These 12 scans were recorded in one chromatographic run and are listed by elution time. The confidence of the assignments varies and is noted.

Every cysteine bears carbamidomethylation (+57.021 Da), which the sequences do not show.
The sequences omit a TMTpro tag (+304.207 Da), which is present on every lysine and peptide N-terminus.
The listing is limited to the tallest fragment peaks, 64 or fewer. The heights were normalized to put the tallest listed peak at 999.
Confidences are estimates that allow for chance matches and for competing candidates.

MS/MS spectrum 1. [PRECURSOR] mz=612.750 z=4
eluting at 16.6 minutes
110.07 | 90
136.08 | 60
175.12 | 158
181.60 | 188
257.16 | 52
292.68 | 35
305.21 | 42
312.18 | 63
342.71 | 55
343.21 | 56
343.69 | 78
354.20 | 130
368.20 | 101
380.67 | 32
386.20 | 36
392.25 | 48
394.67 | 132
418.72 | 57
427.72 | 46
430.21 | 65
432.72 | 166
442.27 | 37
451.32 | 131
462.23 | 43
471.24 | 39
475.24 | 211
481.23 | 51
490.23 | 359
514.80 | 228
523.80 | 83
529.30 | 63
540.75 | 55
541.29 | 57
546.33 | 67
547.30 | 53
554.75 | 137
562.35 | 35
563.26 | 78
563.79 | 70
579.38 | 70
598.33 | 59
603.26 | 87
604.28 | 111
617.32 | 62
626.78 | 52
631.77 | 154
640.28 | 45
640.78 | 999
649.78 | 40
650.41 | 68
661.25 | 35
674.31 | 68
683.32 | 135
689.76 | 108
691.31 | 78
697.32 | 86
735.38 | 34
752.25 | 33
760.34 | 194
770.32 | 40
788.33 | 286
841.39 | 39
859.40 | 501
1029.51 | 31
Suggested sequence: SHS(ph)HEDEDGIVS(ph)SEYHR
Confidence: 95%
Share of listed intensity explained: 56%
Interpreted peaks: 110.07 [imm. H], 136.08 [imm. Y], 175.12 [y1+], 305.21 [intact tag], 312.18 [y2+], 368.20 [b4-H3PO4++], 380.67 [y6-H3PO4++], 392.25 [b1+], 430.21 [y7-H3PO4++], 432.72 [b5-H3PO4++], 475.24 [y3+], 490.23 [b6-H3PO4++], 529.30 [b2+], 554.75 [b7-H3PO4++], 598.33 [b3-H3PO4+], 604.28 [y4+], 640.78 [b9-H3PO4++], 661.25 [b8++], 689.76 [b9++], 691.31 [y5+], 697.32 [b10-H3PO4++], 735.38 [b4-H3PO4+], 760.34 [y6-H3PO4+], 859.40 [y7-H3PO4+], 1029.51 [y9-H3PO4+]

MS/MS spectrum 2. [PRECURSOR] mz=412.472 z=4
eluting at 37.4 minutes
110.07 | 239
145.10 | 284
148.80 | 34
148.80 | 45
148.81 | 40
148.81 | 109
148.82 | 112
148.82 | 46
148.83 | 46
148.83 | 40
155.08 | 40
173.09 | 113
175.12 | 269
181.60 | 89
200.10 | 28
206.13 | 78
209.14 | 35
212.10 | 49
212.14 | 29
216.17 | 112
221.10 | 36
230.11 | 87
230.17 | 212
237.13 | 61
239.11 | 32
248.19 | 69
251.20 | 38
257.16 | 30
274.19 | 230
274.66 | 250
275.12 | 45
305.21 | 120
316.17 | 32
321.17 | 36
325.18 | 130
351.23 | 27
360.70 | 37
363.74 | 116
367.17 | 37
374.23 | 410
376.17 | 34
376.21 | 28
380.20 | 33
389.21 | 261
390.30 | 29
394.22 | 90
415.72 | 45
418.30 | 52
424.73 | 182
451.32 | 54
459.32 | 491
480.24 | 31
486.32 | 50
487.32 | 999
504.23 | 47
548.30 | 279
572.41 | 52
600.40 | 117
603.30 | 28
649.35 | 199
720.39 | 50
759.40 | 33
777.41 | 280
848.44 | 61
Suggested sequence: S(ph)LLTAGATHHVR
Confidence: 99%
Share of listed intensity explained: 67%
Interpreted peaks: 110.07 [imm. H], 145.10 [internal TA-CO], 155.08 [internal TA-H2O], 173.09 [internal TA], 175.12 [y1+], 200.10 [internal AGA], 206.13 [y3++], 209.14 [internal HV-CO], 212.10 [internal TAG-H2O], 221.10 [internal TH-H2O], 230.11 [internal TAG], 237.13 [internal HV], 239.11 [internal TH], 257.16 [y2-NH3+], 274.19 [y2+], 274.66 [y4++], 275.12 [internal HH], 305.21 [intact tag], 316.17 [y5-H2O++], 325.18 [y5++], 360.70 [y6++], 367.17 [internal GATH], 376.17 [internal THH], 380.20 [y7-H2O++], 389.21 [y7++], 394.22 [y3-NH3+], 415.72 [y8-H2O++], 424.73 [y8++], 487.32 [b2-H3PO4+], 548.30 [y4+], 600.40 [b3-H3PO4+], 649.35 [y5+], 720.39 [y6+], 759.40 [y7-H2O+], 777.41 [y7+], 848.44 [y8+]

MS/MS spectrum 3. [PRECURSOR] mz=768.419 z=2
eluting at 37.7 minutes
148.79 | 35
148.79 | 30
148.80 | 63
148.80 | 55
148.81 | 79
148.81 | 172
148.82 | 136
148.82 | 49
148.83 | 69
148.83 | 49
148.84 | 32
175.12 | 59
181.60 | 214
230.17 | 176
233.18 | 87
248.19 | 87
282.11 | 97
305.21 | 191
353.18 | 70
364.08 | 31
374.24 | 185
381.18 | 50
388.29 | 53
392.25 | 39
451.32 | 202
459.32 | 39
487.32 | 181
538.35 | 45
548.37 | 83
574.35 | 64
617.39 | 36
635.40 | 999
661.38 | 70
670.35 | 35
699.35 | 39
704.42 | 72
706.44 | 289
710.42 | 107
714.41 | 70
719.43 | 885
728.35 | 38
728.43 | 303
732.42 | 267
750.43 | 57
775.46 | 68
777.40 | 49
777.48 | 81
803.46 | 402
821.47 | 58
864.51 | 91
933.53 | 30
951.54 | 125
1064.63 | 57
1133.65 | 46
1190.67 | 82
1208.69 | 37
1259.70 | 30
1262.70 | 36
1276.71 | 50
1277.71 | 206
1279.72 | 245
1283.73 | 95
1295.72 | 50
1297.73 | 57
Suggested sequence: S(ph)ISSAAPSK
Confidence: 99%
Share of listed intensity explained: 51%
Interpreted peaks: 305.21 [intact tag], 451.32 [y1+], 487.32 [b2-H3PO4+], 538.35 [y2+], 574.35 [b3-H3PO4+], 617.39 [y3-H2O+], 635.40 [y3+], 661.38 [b4-H3PO4+], 706.44 [y4+], 719.43 [p-H3PO4++], 732.42 [b5-H3PO4+], 777.48 [y5+], 803.46 [b6-H3PO4+], 864.51 [y6+], 933.53 [y7-H2O+], 951.54 [y7+], 1064.63 [y8+]

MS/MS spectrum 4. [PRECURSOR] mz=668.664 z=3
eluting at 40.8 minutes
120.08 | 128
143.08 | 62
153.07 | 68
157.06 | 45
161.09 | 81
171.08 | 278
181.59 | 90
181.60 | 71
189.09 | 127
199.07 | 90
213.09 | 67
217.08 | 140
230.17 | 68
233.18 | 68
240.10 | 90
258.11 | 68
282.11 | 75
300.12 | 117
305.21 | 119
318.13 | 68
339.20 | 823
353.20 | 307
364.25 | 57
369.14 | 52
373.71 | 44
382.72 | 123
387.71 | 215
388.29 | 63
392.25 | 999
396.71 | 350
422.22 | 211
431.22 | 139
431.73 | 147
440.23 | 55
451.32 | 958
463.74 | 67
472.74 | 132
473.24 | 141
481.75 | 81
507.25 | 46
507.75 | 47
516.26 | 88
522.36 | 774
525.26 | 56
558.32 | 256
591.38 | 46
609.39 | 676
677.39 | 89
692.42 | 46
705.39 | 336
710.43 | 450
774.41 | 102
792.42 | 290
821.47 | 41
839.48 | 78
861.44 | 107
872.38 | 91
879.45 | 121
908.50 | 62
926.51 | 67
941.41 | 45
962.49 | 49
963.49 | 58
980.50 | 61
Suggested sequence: SPS(ph)FSSTSETSAK
Confidence: 95%
Share of listed intensity explained: 60%
Interpreted peaks: 120.08 [imm. F], 161.09 [internal ST-CO], 171.08 [internal ST-H2O], 189.09 [internal ST], 199.07 [internal SE-H2O], 217.08 [internal SE], 300.12 [internal TSE-H2O], 305.21 [intact tag], 318.13 [internal TSE], 364.25 [a1+], 392.25 [b1+], 451.32 [y1+], 522.36 [y2+], 558.32 [b3-H3PO4+], 591.38 [y3-H2O+], 609.39 [y3+], 692.42 [y4-H2O+], 705.39 [b4-H3PO4+], 710.43 [y4+], 792.42 [b5-H3PO4+], 821.47 [y5-H2O+], 839.48 [y5+], 872.38 [b5-H2O+], 879.45 [b6-H3PO4+], 908.50 [y6-H2O+], 926.51 [y6+], 980.50 [b7-H3PO4+]

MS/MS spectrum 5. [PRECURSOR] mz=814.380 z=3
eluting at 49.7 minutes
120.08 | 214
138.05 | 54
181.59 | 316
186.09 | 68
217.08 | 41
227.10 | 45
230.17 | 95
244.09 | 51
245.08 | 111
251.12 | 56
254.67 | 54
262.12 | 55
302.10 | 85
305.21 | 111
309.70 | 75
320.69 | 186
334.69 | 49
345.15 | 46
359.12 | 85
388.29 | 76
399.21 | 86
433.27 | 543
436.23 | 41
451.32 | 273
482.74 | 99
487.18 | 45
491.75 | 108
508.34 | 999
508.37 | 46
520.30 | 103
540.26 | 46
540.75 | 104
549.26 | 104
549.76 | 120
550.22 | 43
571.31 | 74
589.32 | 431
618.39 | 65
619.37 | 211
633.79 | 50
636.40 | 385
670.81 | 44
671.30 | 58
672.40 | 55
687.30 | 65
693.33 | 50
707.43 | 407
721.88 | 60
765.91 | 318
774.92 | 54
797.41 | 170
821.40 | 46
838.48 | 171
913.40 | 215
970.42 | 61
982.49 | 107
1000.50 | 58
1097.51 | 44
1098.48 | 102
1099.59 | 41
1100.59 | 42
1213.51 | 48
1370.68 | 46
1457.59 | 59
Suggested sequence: QSS(ph)PEGQDEGGFMAQGK
Confidence: 98%
Share of listed intensity explained: 63%
Interpreted peaks: 120.08 [imm. F], 186.09 [internal GQ], 217.08 [internal DE-CO], 227.10 [internal PE], 244.09 [internal QD], 245.08 [internal DE], 254.67 [y2++], 262.12 [internal GGF], 302.10 [internal DEG], 305.21 [intact tag], 359.12 [internal DEGG], 433.27 [b1+], 451.32 [y1+], 508.34 [y2+], 520.30 [b2+], 589.32 [b3-H3PO4+], 618.39 [y3-H2O+], 619.37 [y3-NH3+], 636.40 [y3+], 687.30 [b3+], 707.43 [y4+], 838.48 [y5+], 913.40 [b5+], 970.42 [b6+], 1000.50 [b7-H3PO4+], 1098.48 [b7+], 1099.59 [y8+], 1100.59 [y8+ M+1], 1213.51 [b8+]

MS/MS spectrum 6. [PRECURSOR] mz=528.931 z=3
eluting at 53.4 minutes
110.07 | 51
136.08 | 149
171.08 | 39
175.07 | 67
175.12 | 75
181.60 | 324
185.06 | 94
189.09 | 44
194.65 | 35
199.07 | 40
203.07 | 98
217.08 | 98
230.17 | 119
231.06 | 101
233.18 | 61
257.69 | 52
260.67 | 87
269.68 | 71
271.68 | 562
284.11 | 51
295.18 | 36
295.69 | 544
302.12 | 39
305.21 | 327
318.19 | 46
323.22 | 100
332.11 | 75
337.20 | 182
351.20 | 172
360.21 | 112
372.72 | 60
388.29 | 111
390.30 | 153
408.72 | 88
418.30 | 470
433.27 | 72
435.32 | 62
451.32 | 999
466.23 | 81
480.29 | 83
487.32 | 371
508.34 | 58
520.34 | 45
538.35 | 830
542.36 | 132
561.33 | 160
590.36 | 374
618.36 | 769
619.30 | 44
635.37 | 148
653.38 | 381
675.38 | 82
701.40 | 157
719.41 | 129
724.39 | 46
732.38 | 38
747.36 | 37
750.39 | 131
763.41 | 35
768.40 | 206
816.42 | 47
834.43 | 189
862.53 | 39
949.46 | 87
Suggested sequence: LS(ph)MTDDSK
Confidence: 99%
Share of listed intensity explained: 57%
Interpreted peaks: 175.07 [internal DS-CO], 185.06 [internal DS-H2O], 189.09 [internal TD-CO], 199.07 [internal TD-H2O], 203.07 [internal DS], 217.08 [internal TD], 231.06 [internal DD], 260.67 [y2-H2O++], 269.68 [y2++], 305.21 [intact tag], 318.19 [y3-H2O++], 332.11 [internal TDD], 390.30 [a1+], 418.30 [b1+], 451.32 [y1+], 487.32 [b2-H3PO4+], 520.34 [y2-H2O+], 538.35 [y2+], 618.36 [b3-H3PO4+], 635.37 [y3-H2O+], 653.38 [y3+], 719.41 [b4-H3PO4+], 750.39 [y4-H2O+], 768.40 [y4+], 834.43 [b5-H3PO4+], 949.46 [b6-H3PO4+]

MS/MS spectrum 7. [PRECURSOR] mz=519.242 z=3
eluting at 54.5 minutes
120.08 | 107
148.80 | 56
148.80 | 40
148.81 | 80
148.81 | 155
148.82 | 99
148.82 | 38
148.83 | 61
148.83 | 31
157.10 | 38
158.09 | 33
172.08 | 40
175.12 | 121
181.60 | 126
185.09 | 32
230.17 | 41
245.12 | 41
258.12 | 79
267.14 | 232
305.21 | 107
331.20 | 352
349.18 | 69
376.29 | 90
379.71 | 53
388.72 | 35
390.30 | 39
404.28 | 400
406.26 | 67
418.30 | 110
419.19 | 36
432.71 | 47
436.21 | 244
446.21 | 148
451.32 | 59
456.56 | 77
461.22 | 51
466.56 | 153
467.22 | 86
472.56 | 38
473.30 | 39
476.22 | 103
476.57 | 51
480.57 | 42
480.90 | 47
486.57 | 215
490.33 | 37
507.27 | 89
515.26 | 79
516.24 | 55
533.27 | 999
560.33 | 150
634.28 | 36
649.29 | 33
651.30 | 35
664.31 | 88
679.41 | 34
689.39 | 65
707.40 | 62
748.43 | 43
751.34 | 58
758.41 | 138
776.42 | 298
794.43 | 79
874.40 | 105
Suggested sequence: VSS(ph)FSMPSSSR
Confidence: 55%
Other contenders: VS(ph)SFSMPSSSR, probability 40%
Interpreted peaks (best match): 120.08 [imm. F], 157.10 [internal PS-CO], 158.09 [y1-NH3+], 175.12 [y1+], 185.09 [internal PS], 245.12 [y2-NH3+], 267.14 [y5++], 305.21 [intact tag], 349.18 [y3+], 376.29 [a1+], 404.28 [b1+], 419.19 [y4-NH3+], 436.21 [y4+], 473.30 [b2-H2O+], 515.26 [y5-H2O+], 516.24 [y5-NH3+], 533.27 [y5+], 560.33 [b3-H3PO4+], 664.31 [y6+], 707.40 [b4-H3PO4+], 751.34 [y7+], 794.43 [b5-H3PO4+], 874.40 [b5-H2O+]

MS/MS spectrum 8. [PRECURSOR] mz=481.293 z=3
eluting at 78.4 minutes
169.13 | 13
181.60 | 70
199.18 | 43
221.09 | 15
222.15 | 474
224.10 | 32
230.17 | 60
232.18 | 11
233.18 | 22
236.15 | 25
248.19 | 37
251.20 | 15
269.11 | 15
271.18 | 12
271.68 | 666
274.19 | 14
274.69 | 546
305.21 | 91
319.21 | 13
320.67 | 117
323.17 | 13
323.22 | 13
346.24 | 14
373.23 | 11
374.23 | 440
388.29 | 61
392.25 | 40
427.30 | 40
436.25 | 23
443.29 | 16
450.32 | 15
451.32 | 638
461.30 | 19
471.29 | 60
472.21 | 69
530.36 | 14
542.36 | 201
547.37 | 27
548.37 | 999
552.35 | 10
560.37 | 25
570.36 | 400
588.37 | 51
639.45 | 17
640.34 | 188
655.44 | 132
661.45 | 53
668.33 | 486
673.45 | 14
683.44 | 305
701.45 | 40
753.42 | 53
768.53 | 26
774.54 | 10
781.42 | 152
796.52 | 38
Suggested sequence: S(ph)PVLLPK
Confidence: 99%
Share of listed intensity explained: 59%
Interpreted peaks: 274.69 [y2++], 305.21 [intact tag], 451.32 [y1+], 471.29 [b2-H3PO4+], 472.21 [b1+], 530.36 [y2-H2O+], 548.37 [y2+], 570.36 [b3-H3PO4+], 640.34 [a3+], 661.45 [y3+], 668.33 [b3+], 683.44 [b4-H3PO4+], 753.42 [a4+], 774.54 [y4+], 781.42 [b4+], 796.52 [b5-H3PO4+]

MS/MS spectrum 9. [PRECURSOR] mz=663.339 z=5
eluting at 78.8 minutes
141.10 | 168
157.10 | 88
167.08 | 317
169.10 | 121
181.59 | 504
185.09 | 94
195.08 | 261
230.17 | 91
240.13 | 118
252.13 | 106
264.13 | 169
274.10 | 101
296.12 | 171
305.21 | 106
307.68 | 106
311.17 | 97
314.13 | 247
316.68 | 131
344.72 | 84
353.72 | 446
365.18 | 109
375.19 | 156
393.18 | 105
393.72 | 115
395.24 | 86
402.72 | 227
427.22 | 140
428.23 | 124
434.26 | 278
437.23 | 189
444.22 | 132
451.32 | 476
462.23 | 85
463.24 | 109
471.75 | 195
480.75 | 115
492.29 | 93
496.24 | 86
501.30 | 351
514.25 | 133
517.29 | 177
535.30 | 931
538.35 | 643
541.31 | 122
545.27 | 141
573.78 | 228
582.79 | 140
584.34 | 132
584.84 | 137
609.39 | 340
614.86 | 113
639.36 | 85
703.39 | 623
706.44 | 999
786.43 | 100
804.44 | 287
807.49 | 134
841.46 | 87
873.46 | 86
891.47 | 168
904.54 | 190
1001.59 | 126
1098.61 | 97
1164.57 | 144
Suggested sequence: ETPATSSEGVTAVPSEISPS(ph)PPTPASK
Confidence: 55%
Other contenders: ETPATSSEGVTAVPSEIS(ph)PSPPTPASK, probability 15%; ETPATSS(ph)EGVTAVPSEISPSPPTPASK, probability 15%; something else, probability 15%
Interpreted peaks (best match): 141.10 [internal PA-CO], 157.10 [internal GV], 167.08 [internal PS-H2O], 169.10 [internal PA], 185.09 [internal PS], 274.10 [internal SEG], 296.12 [internal PSE-H2O], 305.21 [intact tag], 314.13 [internal PSE], 344.72 [y4-H2O++], 353.72 [y4++], 395.24 [y5-H2O++], 427.22 [internal PSEI], 434.26 [b1+], 451.32 [y1+], 492.29 [y7-H2O++], 501.30 [y7++], 514.25 [internal PSEIS], 517.29 [b2-H2O+], 535.30 [b2+], 538.35 [y2+], 584.34 [y9-H3PO4++], 584.84 [y9-H3PO4++ M+1], 609.39 [y3+], 703.39 [b4+], 706.44 [y4+], 786.43 [b5-H2O+], 804.44 [b5+], 807.49 [y5+], 873.46 [b6-H2O+], 891.47 [b6+], 904.54 [y6+], 1001.59 [y7+], 1164.57 [b9+]

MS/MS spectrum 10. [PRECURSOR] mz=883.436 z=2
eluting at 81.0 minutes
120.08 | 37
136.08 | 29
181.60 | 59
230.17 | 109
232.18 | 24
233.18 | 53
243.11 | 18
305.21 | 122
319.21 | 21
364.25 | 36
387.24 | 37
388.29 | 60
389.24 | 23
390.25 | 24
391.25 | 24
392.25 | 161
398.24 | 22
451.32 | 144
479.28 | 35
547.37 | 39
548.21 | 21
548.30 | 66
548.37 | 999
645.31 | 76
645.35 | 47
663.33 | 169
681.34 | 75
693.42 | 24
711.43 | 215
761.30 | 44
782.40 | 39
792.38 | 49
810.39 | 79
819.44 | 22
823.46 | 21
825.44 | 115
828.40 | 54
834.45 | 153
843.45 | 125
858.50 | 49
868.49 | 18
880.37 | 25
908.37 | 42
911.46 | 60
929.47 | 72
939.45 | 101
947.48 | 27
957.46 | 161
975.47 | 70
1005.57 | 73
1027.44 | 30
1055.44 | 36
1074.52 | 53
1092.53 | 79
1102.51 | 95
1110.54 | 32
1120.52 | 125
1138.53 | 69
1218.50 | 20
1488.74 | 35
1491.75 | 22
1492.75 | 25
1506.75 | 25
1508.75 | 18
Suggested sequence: SSS(ph)DFFYPK
Confidence: 98%
Share of listed intensity explained: 59%
Interpreted peaks: 120.08 [imm. F], 136.08 [imm. Y], 305.21 [intact tag], 364.25 [a1+], 392.25 [b1+], 451.32 [y1+], 479.28 [b2+], 548.30 [b3-H3PO4+], 548.37 [y2+], 663.33 [b4-H3PO4+], 693.42 [y3-H2O+], 711.43 [y3+], 761.30 [b4+], 810.39 [b5-H3PO4+], 834.45 [p-H3PO4++], 858.50 [y4+], 880.37 [a5+], 908.37 [b5+], 957.46 [b6-H3PO4+], 1005.57 [y5+], 1027.44 [a6+], 1055.44 [b6+], 1120.52 [b7-H3PO4+], 1218.50 [b7+]

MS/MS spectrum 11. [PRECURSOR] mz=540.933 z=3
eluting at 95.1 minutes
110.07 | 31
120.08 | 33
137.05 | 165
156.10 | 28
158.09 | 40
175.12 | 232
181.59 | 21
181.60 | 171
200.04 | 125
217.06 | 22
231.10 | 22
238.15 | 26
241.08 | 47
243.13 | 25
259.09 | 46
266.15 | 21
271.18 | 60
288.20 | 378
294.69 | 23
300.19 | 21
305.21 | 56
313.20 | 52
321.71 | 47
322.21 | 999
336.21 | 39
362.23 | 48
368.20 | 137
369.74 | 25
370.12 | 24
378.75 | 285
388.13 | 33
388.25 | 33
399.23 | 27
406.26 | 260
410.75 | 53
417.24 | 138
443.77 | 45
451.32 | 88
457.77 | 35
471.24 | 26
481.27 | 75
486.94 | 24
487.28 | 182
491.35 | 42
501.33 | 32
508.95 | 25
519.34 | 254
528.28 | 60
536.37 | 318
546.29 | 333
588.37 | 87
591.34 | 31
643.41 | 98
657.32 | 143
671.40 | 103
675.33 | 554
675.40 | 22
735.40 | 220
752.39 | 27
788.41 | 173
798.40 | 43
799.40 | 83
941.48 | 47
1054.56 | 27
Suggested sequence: TLS(ph)M(ox)IEEEIR
Confidence: 99%
Share of listed intensity explained: 47%
Interpreted peaks: 158.09 [y1-NH3+], 175.12 [y1+], 231.10 [internal EE-CO], 241.08 [internal EE-H2O], 243.13 [internal IE], 259.09 [internal EE], 271.18 [y2-NH3+], 288.20 [y2+], 305.21 [intact tag], 370.12 [internal EEE-H2O], 388.13 [internal EEE], 399.23 [y3-H2O+], 406.26 [b1+], 417.24 [y3+], 491.35 [a2+], 501.33 [b2-H2O+], 519.34 [b2+], 528.28 [y4-H2O+], 546.29 [y4+], 588.37 [b3-H3PO4+], 657.32 [y5-H2O+], 675.33 [y5+], 735.40 [b4-H3PO4+], 788.41 [y6+]

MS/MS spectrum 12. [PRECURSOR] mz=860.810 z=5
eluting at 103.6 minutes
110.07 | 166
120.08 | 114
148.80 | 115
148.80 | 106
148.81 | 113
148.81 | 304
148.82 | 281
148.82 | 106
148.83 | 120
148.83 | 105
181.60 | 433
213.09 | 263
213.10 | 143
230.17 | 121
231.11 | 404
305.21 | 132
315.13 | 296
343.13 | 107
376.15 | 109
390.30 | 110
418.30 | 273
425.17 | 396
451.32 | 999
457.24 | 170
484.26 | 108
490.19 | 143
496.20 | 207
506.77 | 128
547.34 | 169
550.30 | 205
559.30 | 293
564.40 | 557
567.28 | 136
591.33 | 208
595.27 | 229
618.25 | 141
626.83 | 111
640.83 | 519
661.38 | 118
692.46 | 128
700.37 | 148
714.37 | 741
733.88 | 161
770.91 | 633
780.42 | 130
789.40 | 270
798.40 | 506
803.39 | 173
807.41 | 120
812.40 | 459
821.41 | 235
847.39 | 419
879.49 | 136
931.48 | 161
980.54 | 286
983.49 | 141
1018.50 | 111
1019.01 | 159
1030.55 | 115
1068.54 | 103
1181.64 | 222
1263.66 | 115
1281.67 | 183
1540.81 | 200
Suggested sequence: GTSVMVTHYFLPPDDAVQSDDDS(ph)GTVPDYNQLK
Confidence: 35%
Other contenders: GTSVMVTHYFLPPDDAVQS(ph)DDDSGTVPDYNQLK, probability 35%; GTSVMVTHYFLPPDDAVQSDDDSGT(ph)VPDYNQLK, probability 15%
Interpreted peaks (best match): 110.07 [imm. H], 120.08 [imm. F], 305.21 [intact tag], 376.15 [internal PDY], 425.17 [internal PPDD], 451.32 [y1+], 490.19 [internal PDYN], 496.20 [internal PPDDA], 550.30 [b8-H2O++], 559.30 [b8++], 564.40 [y2+], 591.33 [y7++], 595.27 [internal PPDDAV], 618.25 [internal PDYNQ], 640.83 [b9++], 692.46 [y3+], 714.37 [b10++], 770.91 [b11++], 780.42 [b5+], 803.39 [y11++], 879.49 [b6+], 980.54 [b7+], 1018.50 [b16++], 1019.01 [b16++ M+1], 1181.64 [y7+], 1540.81 [b11+]

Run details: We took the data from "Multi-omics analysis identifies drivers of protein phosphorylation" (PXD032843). The origin of the sample is Mus musculus. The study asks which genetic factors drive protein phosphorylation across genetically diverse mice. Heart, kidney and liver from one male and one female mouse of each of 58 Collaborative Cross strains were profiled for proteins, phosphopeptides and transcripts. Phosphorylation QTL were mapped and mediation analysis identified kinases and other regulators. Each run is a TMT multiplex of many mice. Sample details: strain: Collaborative Cross strains (mixed in multiplex); material: heart; treatment: fasted 6 hours; extract: Fe-NTA phosphopeptide enrichment; multiplexed samples: male and female mice of 58 Collaborative Cross strains plus pooled reference. Cleavage enzyme: trypsin. Ions fragmented via HCD.